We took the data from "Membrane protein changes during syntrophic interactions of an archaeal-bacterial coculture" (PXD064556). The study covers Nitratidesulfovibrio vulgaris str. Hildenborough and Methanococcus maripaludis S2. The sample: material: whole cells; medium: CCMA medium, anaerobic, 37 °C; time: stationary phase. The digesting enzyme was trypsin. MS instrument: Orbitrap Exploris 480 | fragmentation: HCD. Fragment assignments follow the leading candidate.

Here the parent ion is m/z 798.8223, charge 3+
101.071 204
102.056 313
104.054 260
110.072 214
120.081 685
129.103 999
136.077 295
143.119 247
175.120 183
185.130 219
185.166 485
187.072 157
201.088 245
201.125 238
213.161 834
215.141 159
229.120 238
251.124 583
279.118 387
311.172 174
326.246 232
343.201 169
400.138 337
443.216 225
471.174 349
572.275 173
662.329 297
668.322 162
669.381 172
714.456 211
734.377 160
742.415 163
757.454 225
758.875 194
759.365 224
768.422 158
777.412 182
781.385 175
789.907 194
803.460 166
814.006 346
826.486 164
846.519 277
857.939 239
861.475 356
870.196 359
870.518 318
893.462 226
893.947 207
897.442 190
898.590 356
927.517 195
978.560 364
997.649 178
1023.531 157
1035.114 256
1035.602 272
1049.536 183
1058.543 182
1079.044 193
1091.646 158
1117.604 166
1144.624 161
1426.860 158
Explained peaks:
| m/z | ion |
|---|---|
| 175.12 | y1 |
| 185.17 | a2 |
| 213.16 | b2 |
| 326.25 | b3 |
| 443.22 | internal-LDDV |
| 669.38 | b6 |
| 714.46 | y6 |
| 757.45 | y15²⁺ |
| 814.01 | y16²⁺ |
| 898.59 | y8 |
| 978.56 | y19²⁺ |
| 997.65 | y9 |
| 1035.11 | y20²⁺ |
| 1091.65 | y21²⁺ |
| 1426.86 | y14 |
Hits: {"VIILDDVISTGGTLVAIINALKR": "99%"}
PTMs: none | Share of listed intensity explained: 26% | Bonds covered: 11 of 22 | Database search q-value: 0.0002 | Protein match: Hypoxanthine/guanine phosphoribosyltransferase (hpt, Q6M0X3) | Residues: 117-139 | Organism: Methanococcus maripaludis | Observed mass: 2393.445 Da